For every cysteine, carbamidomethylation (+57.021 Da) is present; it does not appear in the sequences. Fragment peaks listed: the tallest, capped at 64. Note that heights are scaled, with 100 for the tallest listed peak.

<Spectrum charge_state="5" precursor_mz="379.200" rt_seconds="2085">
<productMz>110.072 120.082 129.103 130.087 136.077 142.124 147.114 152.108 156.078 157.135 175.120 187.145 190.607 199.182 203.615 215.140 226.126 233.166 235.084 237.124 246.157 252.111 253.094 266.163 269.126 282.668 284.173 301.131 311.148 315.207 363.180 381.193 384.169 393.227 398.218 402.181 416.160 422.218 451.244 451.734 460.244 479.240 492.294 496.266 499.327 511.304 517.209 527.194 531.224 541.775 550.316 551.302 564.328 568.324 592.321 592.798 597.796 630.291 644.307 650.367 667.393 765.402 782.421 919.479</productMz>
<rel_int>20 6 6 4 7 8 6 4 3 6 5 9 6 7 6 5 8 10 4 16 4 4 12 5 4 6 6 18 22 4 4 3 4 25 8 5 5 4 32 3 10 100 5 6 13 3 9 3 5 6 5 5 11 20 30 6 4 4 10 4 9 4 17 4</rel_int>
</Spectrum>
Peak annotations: 147.114 [y1 +K], 284.173 [y2 +H], 398.218 [y3 +N], 511.304 [y4 +L], 568.324 [y5 +G], 667.393 [y6 +V], 782.421 [y7 +D], 919.479 [y8 +H], 460.244 [y8++], 541.775 [y9++ +Y], 129.103 [y1-H2O], 130.087 [y1-NH3], 266.163 [y2-H2O], 381.193 [y3-NH3], 551.302 [y5-NH3], 650.367 [y6-NH3], 451.734 [y8-NH3++], 384.169 [TYH-H2O internal], 402.181 [TYH internal], 416.160 [YHD internal], 422.218 [GLNH internal], 517.209 [TYHD internal], 110.072 [immonium H], 136.077 [immonium Y]
Best candidate: (+43.01)-N(+0.98)RPAILTYHDVGLNHK - 85%
Theoretical neutral mass: 1890.9700 Da
Intensity explained: 28%
Backbone bonds with an ion: 9 of 15
Source protein: Protein NDRG4 (NDRG4, Q9ULP0)
Protein positions: 29-44
Protein's organism: Homo sapiens

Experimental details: The sample material stems from Homo sapiens. Fragmented using HCD.